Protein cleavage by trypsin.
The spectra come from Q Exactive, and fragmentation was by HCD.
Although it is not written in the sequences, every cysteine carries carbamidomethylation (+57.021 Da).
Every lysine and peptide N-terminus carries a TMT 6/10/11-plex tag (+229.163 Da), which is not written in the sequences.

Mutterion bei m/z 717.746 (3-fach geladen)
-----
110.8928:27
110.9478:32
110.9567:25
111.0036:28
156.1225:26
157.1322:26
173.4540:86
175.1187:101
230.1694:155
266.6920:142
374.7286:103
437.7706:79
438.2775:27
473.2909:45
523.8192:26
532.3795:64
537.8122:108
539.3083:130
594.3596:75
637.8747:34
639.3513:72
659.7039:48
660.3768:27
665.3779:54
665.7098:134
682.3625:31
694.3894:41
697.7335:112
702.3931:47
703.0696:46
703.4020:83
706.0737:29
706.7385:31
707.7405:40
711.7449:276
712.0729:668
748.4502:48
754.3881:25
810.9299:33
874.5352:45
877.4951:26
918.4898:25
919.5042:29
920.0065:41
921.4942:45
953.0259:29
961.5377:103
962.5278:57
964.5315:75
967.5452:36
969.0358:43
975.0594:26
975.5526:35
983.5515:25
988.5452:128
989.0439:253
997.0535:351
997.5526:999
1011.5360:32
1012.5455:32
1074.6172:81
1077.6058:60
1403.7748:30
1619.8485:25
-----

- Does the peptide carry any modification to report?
  The answer is no.

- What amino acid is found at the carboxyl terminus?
  R, arginine.

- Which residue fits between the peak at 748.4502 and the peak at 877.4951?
  The gap equals 129.0449 and corresponds to glutamate (E), which has a residue mass of 129.0426.

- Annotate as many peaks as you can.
  y1 175.12, whole tag 230.17, y2 2+ 266.69, y4 2+ 374.73, b4 2+ 437.77, b5 2+ 473.29, y2 532.38, b6 2+ 537.81, y7 2+ 539.31, b7 2+ 594.36, b8 2+ 637.87, y9 2+ 639.35, b9 2+ 702.39, precursor-H2O 3+ 711.74, precursor-NH3 3+ 712.07, y4 748.45, y11 2+ 754.39, b4 874.54, y5 877.50, y6 964.53, b12 2+ 989.04, b6 1074.62, y7 1077.61, b9 1403.77, b11 1619.85

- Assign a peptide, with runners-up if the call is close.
  GKTEAELSESEKR
Chance of being right: 99%

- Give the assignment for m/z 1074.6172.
  Identity of m/z 1074.6172: b6 - the first 6 residues (GKTEAE), charge 1+.

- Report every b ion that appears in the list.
  b4, b5, b6, b7, b8, b9, b11 and b12.

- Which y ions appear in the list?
  y1, y2, y4, y5, y6, y7, y9 and y11.

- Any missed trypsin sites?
  The enzyme failed to cut after K2 and K12, giving a count of 2.